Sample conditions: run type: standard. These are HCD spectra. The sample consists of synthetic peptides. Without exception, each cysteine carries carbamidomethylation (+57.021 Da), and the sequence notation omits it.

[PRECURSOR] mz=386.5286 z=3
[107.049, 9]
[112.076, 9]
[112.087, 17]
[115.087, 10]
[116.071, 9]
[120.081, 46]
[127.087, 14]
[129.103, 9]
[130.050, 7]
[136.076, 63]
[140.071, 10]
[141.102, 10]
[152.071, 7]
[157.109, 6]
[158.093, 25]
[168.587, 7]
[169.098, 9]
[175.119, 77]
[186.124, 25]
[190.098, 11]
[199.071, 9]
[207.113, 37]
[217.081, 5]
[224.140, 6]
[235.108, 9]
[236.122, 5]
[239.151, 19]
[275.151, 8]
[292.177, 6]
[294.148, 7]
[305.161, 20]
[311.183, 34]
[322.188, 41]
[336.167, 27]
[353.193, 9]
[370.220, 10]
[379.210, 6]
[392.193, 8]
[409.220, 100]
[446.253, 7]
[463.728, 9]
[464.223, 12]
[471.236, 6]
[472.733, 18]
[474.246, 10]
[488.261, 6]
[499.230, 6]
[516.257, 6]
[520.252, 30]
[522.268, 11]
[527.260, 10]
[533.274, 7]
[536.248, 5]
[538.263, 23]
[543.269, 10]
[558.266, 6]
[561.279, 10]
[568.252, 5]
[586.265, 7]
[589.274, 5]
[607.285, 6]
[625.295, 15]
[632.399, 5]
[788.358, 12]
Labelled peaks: 175.119 y1 +R, 322.188 y2 +F, 409.220 y3 +S, 538.263 y4 +E, 625.295 y5 +S, 788.358 y6 +Y, 472.733 y7++ +R, 522.268 y8++ +V, 370.220 b3 +NVR, 157.109 y1-H2O, 158.093 y1-NH3, 305.161 y2-NH3, 392.193 y3-NH3, 520.252 y4-H2O, 607.285 y5-H2O, 463.728 y7-H2O++, 464.223 y7-NH3++, 353.193 b3-NH3, 516.257 b4-NH3, 186.124 a2, 199.071 SE-H2O internal, 207.113 SF-CO internal, 217.081 SE internal, 235.108 SF internal, 536.248 RYSE internal, 112.087 imm. R-NH3, 120.081 imm. F, 136.076 imm. Y
Peptide: NVRYSESFR - almost certain
Mods: none; Formula: C50H76N16O16; Monoisotopic mass: 1156.5625 Da; Cleavages seen: 8 of 8